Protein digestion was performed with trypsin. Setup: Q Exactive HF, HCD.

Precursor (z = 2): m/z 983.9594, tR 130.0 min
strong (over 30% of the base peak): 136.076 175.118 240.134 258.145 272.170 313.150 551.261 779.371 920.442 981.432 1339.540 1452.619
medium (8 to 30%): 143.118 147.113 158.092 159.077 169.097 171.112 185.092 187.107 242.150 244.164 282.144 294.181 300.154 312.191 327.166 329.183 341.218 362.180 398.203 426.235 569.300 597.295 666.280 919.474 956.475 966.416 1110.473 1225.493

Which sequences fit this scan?
SGLASVLNDESDLDSAMSR (confident, 99%)

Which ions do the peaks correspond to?
175.118: y1 +R
551.261: y5
666.280: y6 +D
779.371: y7 +L
981.432: y9 +SD
1110.473: y10 +E
1225.493: y11 +D
1339.540: y12 +N
1452.619: y13 +L
258.145: b3 +SGL
329.183: b4 +A
158.092: y1-NH3
240.134: b3-H2O
398.203: b5-H2O
143.118: int. GL-CO
159.077: int. AS
169.097: int. SV-H2O
171.112: int. GL
187.107: int. SV
242.150: int. GLA

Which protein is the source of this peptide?
Uncharacterized protein (CHLRE_02g090050v5, A0A2K3E167), residues 368 to 386.

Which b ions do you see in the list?
b3 and b4.

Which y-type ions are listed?
y1, y5, y6, y7, y9, y10, y11, y12 and y13.

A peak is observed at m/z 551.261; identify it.
m/z 551.261, ion y5, the last 5 residues (SAMSR), charge 1+.